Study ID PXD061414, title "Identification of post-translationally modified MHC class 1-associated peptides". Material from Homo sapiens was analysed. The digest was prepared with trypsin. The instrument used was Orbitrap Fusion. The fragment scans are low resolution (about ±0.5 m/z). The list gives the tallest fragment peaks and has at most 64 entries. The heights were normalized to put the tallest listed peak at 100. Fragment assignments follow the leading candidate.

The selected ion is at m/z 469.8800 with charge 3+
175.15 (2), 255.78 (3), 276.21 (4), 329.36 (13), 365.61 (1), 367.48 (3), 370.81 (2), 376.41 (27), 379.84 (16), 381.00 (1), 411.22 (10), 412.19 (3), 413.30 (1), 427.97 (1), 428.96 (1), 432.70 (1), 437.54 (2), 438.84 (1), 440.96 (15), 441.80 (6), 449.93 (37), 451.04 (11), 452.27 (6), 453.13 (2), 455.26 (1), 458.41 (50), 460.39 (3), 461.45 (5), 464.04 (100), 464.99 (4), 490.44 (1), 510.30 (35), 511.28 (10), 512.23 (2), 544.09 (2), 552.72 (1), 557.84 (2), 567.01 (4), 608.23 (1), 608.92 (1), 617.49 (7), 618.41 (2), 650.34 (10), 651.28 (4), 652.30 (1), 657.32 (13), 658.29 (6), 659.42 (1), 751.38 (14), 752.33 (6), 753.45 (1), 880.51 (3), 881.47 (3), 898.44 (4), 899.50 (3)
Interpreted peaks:
y1 175.15
y2 276.21
y6 751.38
y6++ 376.41
y7 898.44
y7++ 449.93
b4 411.22
b5 510.30
b5++ 255.78
b6 657.32
b6++ 329.36
b10++ 567.01
b11++ 617.49
y5-H2O 650.34
y7-H2O 880.51
y7-H2O++ 440.96
p-H2O+++ 464.04
b4 iso1 412.19
b5 iso1 511.28
b6 iso1 658.29
y6 iso1 752.33
y7 iso1 899.50
Match: HSDAVFT(-18.01)DNYTR
Estimated probability: 0.45
Other contenders: HSDAVFTD(-18.01)NYTR (0.45)
Protein: VIP peptides (VIP, P01282) | Protein positions: 125-136 | Precursor neutral mass: 1406.618 Da